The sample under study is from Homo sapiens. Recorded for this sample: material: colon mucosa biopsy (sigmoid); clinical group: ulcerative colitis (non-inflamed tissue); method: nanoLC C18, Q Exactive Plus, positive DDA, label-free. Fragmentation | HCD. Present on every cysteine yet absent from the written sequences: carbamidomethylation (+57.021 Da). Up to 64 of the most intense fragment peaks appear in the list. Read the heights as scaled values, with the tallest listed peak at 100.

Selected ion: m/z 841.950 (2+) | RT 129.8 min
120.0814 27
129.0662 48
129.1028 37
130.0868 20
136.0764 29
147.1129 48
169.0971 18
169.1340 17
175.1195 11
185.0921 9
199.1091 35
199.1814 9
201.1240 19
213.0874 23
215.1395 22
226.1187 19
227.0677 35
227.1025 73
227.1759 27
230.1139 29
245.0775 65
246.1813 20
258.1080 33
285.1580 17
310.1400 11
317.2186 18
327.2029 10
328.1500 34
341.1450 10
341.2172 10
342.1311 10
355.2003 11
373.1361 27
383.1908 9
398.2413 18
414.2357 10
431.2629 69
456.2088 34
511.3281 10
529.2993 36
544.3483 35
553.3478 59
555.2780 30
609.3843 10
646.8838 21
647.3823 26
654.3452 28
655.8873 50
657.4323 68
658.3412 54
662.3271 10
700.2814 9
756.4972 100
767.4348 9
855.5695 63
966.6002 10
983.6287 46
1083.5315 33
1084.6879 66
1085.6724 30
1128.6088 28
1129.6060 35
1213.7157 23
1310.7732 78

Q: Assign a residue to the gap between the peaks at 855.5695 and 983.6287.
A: The step is 128.0592; glutamine (Q) has residue mass 128.0586 and matches it.

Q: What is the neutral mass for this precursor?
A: From (m/z − 1.00728) × 2 we get 1681.885 Da.

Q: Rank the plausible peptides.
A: GAEDPETQVVLINAVK
Estimated probability: 99%
Close rivals: n/a

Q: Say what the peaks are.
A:
- 147.11: y1
- 246.18: y2
- 317.22: y3
- 431.26: y4
- 544.35: y5
- 657.43: y6
- 756.50: y7
- 855.57: y8
- 983.63: y9
- 1084.69: y10
- 1213.72: y11
- 1310.77: y12
- 655.89: y12++
- 129.07: b2
- 258.11: b3
- 373.14: b4
- 700.28: b7
- 129.10: y1-H2O
- 130.09: y1-NH3
- 414.24: y4-NH3
- 966.60: y9-NH3
- 646.88: y12-H2O++
- 647.38: y12-NH3++
- 230.11: a3
- 185.09: DP-CO internal
- 199.11: PE-CO internal
- 199.18: LI-CO internal
- 213.09: DP internal
- 227.07: ED-H2O internal
- 227.10: PE internal
- 227.18: LI internal
- 245.08: ED internal
- 285.16: NAV internal
- 310.14: PET-H2O internal
- 327.20: QVV internal
- 328.15: PET internal
- 341.22: LIN internal
- 342.13: EDP internal
- 398.24: INAV internal
- 456.21: PETQ internal
- 555.28: PETQV internal
- 654.35: PETQVV internal

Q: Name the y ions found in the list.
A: y1, y2, y3, y4, y5, y6, y7, y8, y9, y10, y11 and y12.

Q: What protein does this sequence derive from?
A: Talin-1 (TLN1, Q9Y490), residues 2070 to 2085.